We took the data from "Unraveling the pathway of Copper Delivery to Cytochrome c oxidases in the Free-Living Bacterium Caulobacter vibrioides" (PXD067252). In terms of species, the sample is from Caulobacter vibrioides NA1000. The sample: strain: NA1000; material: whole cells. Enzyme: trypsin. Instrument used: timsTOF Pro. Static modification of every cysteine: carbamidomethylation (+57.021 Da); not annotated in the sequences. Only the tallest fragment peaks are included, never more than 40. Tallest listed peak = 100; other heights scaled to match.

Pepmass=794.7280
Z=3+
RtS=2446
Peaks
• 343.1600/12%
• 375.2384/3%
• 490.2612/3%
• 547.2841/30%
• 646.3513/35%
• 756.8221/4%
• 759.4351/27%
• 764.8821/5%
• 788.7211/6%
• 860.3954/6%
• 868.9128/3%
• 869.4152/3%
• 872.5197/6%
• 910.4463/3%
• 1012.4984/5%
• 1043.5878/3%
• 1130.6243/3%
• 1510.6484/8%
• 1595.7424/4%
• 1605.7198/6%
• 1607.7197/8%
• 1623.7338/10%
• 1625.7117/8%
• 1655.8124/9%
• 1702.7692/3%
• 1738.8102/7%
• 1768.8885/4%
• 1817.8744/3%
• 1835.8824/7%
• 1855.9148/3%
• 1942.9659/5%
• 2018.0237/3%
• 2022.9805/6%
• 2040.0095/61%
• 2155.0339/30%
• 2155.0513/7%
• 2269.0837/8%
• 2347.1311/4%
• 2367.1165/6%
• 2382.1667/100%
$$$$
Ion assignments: no ion series assigned
First choice: unassigned